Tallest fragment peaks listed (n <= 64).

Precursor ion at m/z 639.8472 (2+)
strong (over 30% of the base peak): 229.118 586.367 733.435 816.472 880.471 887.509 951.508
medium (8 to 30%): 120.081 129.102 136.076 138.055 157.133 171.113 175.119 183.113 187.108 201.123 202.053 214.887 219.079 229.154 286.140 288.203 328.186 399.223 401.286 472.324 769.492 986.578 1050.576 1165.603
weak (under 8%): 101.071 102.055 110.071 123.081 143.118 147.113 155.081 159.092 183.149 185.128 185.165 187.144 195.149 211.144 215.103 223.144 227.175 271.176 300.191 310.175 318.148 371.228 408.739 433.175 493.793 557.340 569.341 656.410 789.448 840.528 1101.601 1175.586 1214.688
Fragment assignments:
immonium F 120.081
int VA-CO 143.118
int AI-CO 157.133
int VA 171.113
y1 175.119
int AI 185.128
int DV-CO 187.108
a2 201.123
int DV 215.103
int AM[+15.9949] 219.079
int IL 227.175
b2 229.118
y2-NH3 271.176
int DVA 286.140
y2 288.203
a3 300.191
b3-H2O 310.175
int VAM[+15.9949] 318.148
b3 328.186
a4 371.228
b4 399.223
y3 401.286
int DVAM[+15.9949] 433.175
y4 472.324
y5-NH3 569.341
y5 586.367
y6 733.435
y7-CH4SO 816.472
y7 880.471
y8-CH4SO 887.509
y8 951.508
y9-CH4SO 986.578
y9 1050.576
y10-CH4SO 1101.601
y10 1165.603
Leading candidate: LDVAM[+15.9949]FNAILR (0.99)
Elemental formula: C57H95N15O16S; Bond coverage: 10 of 10; Precursor neutral mass: 1277.680 Da

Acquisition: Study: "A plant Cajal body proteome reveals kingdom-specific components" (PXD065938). organism=Nicotiana benthamiana. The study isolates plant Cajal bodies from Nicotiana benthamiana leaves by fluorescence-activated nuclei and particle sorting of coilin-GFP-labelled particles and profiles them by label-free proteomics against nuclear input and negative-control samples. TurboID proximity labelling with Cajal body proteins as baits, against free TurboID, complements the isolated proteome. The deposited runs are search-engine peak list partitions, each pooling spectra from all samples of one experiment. Conditions of this sample: material: leaf; extract: streptavidin-enriched biotinylated proteins; treatment: biotin labelling; method: Q Exactive HF, top7; pooled peak list. Protease used: trypsin. Note that fragments of known charge are reported as if singly charged.